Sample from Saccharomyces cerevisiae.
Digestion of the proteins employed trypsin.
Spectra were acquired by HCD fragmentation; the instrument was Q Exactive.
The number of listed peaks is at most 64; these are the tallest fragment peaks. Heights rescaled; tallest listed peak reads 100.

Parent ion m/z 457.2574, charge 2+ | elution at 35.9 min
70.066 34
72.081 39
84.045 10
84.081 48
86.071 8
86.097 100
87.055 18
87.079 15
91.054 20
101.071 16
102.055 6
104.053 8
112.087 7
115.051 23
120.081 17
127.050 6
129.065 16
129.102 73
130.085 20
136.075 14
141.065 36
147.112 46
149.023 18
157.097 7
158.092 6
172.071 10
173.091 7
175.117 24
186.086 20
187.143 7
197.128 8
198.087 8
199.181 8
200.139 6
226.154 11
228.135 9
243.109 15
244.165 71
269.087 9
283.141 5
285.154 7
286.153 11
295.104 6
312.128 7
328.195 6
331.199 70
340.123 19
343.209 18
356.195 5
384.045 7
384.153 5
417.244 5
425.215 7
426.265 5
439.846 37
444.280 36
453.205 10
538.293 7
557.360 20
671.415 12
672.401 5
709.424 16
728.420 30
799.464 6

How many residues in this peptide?
Residues: 10.

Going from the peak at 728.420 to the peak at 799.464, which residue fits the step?
That is a gap of 71.044, so it matches alanine (A) (residue mass 71.037).

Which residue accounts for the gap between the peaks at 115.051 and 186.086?
gap=71.035; residue=alanine (A); residue mass=71.037

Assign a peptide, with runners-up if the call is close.
GGAGNIISPK
Match probability: 0.99
Runners-up: nothing close

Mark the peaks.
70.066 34 imm(P)
72.081 39 none
84.045 10 none
84.081 48 imm(K-NH3)
86.071 8 none
86.097 100 imm(L/I)
87.055 18 a2
87.079 15 none
91.054 20 none
101.071 16 int GA-CO
102.055 6 none
104.053 8 none
112.087 7 none
115.051 23 b2
120.081 17 none
127.050 6 none
129.065 16 int GA
129.102 73 y1-H2O
130.085 20 y1-NH3
136.075 14 none
141.065 36 none
147.112 46 y1
149.023 18 none
157.097 7 none
158.092 6 a3
172.071 10 int GN
173.091 7 none
175.117 24 none
186.086 20 b3
187.143 7 none
197.128 8 none
198.087 8 none
199.181 8 none
200.139 6 int NI-CO
226.154 11 y2-H2O
228.135 9 int NI
243.109 15 b4
244.165 71 y2
269.087 9 none
283.141 5 none
285.154 7 int GNI
286.153 11 none
295.104 6 none
312.128 7 none
328.195 6 none
331.199 70 y3
340.123 19 b5-NH3
343.209 18 none
356.195 5 int AGNI
384.045 7 none
384.153 5 none
417.244 5 none
425.215 7 none
426.265 5 y4-H2O
439.846 37 none
444.280 36 y4
453.205 10 b6-NH3
538.293 7 none
557.360 20 y5
671.415 12 y6
672.401 5 none
709.424 16 none
728.420 30 y7
799.464 6 y8